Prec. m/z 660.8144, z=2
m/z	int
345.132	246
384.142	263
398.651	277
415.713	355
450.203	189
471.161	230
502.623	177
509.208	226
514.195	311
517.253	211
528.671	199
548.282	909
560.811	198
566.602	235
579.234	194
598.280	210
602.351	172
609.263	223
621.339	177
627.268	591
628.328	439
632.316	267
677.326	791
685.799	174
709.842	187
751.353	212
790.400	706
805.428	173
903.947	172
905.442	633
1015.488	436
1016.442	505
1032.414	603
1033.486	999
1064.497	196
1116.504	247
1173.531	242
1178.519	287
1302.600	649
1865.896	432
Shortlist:
- WTQDLEFEPR (almost certain, 99%)
Bond coverage: 5 of 9
Fragment assignments: y4 = 548.282, y5 = 677.326, y6 = 790.400, y7 = 905.442, y8 = 1033.486, y8^2 = 517.253, y8-H2O = 1015.488, b4-NH3 = 514.195, b5-NH3 = 627.268, b8-NH3 = 1032.414

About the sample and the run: The digesting enzyme was trypsin. Source instrument: timsTOF Pro.